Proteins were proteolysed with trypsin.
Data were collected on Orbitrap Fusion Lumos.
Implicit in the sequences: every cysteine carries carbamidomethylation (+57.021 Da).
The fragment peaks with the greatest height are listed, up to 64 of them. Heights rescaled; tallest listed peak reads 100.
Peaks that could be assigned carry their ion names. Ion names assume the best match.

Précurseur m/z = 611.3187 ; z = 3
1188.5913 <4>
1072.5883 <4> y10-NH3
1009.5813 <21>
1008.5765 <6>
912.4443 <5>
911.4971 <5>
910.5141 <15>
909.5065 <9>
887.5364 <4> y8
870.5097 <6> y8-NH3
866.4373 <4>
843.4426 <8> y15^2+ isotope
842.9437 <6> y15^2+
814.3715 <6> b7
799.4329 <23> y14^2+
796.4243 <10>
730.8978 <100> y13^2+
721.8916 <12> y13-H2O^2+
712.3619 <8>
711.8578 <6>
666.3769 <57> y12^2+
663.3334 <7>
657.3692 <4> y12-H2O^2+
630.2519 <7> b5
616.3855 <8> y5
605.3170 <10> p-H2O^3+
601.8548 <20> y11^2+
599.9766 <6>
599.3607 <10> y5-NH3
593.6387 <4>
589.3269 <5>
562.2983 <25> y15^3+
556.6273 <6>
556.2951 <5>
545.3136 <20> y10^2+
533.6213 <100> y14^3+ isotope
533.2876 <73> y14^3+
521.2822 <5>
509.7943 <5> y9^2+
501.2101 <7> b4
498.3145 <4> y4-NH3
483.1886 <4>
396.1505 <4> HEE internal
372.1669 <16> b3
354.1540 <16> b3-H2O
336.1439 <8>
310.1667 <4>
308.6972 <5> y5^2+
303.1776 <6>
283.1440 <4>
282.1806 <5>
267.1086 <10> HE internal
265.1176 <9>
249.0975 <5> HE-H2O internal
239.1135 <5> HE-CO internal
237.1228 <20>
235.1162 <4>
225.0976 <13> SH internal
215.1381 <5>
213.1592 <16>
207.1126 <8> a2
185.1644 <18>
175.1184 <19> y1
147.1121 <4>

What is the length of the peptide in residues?
The peptide has 16 residues.

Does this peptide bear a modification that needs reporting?
No, there is none to report.

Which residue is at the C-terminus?
Arginine (R)

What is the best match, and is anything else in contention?
FSHEEIAMATVTALRR 99%